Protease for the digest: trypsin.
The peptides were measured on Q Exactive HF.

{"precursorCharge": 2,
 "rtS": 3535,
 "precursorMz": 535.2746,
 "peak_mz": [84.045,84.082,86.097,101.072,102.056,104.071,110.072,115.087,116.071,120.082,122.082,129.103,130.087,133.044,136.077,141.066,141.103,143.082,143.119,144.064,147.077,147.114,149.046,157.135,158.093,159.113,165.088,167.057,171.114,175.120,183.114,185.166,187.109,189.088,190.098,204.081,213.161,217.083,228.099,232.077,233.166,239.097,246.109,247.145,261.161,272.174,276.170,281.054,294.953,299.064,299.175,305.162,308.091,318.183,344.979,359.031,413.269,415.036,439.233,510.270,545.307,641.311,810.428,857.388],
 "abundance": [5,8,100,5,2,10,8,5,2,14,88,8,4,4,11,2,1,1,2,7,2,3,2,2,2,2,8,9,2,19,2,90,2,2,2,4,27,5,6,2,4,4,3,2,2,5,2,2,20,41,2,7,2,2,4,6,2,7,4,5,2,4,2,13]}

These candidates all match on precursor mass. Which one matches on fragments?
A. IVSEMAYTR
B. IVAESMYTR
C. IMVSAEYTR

(A)

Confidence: 0.99
Fragment ions:
175.120: y(1)
276.170: y(2)
439.233: y(3)
510.270: y(4)
641.311: y(5)
857.388: y(7)
213.161: b(2)
158.093: y(1)-NH3
185.166: a(2)
159.113: internal VS-CO
187.109: internal VS
189.088: internal SE-CO
217.083: internal SE
84.045: imm. E-H2O
86.097: imm. L/I
102.056: imm. E
136.077: imm. Y